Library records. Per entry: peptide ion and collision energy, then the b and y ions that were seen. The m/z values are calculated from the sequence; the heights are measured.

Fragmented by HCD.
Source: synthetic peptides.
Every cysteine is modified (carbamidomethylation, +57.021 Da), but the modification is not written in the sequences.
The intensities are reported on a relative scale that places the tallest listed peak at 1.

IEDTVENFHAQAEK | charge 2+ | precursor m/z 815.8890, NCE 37
1517.687 0.090 = y13
1388.644 0.194 = y12
1284.585 0.065 = b11
1273.617 0.133 = y11
1172.569 0.265 = y10
1073.501 0.791 = y9
944.458 0.463 = y8
830.416 0.346 = y7
694.826 0.060 = y12^2+
683.347 0.696 = y6
586.788 0.063 = y10^2+
558.277 0.073 = b5
546.288 0.792 = y5
475.251 0.372 = y4
459.209 0.317 = b4
358.161 0.593 = b3
347.193 0.397 = y3
276.155 0.247 = y2
243.134 1.000 = b2
147.113 0.385 = y1

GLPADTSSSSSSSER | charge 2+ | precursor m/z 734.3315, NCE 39
1297.550 0.220 = y13
1200.497 0.716 = y12
1129.460 0.983 = y11
1014.433 1.000 = y10
913.386 0.881 = y9
826.354 0.670 = y8
739.322 0.412 = y7
652.290 0.282 = y6
649.279 0.135 = y13^2+
565.258 0.140 = y5
478.226 0.130 = y4
391.194 0.079 = y3
304.162 0.023 = y2
268.166 0.071 = b3
175.119 0.365 = y1
171.113 0.069 = b2

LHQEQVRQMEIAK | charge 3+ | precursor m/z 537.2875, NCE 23
748.886 0.049 = y12^2+
732.375 0.098 = b12^2+
696.856 0.061 = b11^2+
680.356 1.000 = y11^2+
640.314 0.136 = b10^2+
616.327 0.094 = y10^2+
575.793 0.015 = b9^2+
551.805 0.040 = y9^2+
379.209 0.019 = b3
331.234 0.012 = y3
251.150 0.382 = b2
218.150 0.012 = y2
147.113 0.065 = y1

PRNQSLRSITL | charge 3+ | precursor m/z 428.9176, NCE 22
789.483 0.009 = y7
702.451 0.018 = y6
594.346 0.006 = y10^2+
589.367 0.020 = y5
583.295 0.007 = b5
577.325 1.000 = b10^2+
526.802 0.533 = b9^2+
516.296 0.002 = y9^2+
496.263 0.006 = b4
470.260 0.030 = b8^2+
426.744 0.014 = b7^2+
368.204 0.003 = b3
348.693 0.002 = b6^2+
292.151 0.021 = b5^2+
254.161 0.004 = b2
248.635 0.012 = b4^2+
233.150 0.097 = y2
184.606 0.001 = b3^2+
132.102 0.242 = y1

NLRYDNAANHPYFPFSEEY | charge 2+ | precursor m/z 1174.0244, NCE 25
1963.813 0.007 = y16
1685.723 0.053 = y14
1576.729 0.306 = b13
1571.680 0.013 = y13
1500.643 0.016 = y12
1429.661 0.172 = b12
1315.563 0.060 = y10
1266.597 0.018 = b11
1178.504 0.485 = y9
1169.545 1.000 = b10
1083.487 0.188 = b18^2+
1081.451 0.020 = y8
1060.461 0.014 = y17^2+
1032.486 0.207 = b9
1018.966 0.131 = b17^2+
954.445 0.048 = b16^2+
918.388 0.307 = y7
910.929 0.110 = b15^2+
847.406 0.048 = b7
837.395 0.014 = b14^2+
788.868 0.251 = b13^2+
776.369 0.033 = b6
771.320 0.744 = y6
715.334 0.078 = b12^2+
674.267 0.018 = y5
662.326 0.247 = b5
633.802 0.016 = b11^2+
585.276 0.058 = b10^2+
547.299 0.019 = b4
527.198 0.022 = y4
384.235 0.034 = b3
311.124 0.022 = y2
182.081 0.006 = y1

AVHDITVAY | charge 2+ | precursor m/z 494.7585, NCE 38
807.436 0.018 = b8
736.399 0.053 = b7
637.330 0.283 = b6
536.283 0.228 = b5
423.199 0.522 = b4
319.169 0.009 = b6^2+
308.172 0.219 = b3
253.118 0.223 = y2
182.081 1.000 = y1
171.113 0.028 = b2

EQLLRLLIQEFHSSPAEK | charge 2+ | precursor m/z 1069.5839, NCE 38
1520.858 0.100 = b12
1383.799 0.295 = b11
1236.731 0.336 = b10
979.630 0.275 = b8
866.546 0.109 = b7
760.933 0.073 = b12^2+
755.368 0.081 = y7
640.378 0.095 = b5
618.309 0.298 = y6
531.277 0.314 = y5
444.245 1.000 = y4
371.193 0.183 = b3
347.193 0.097 = y3
276.155 0.298 = y2
258.108 0.335 = b2
147.113 0.058 = y1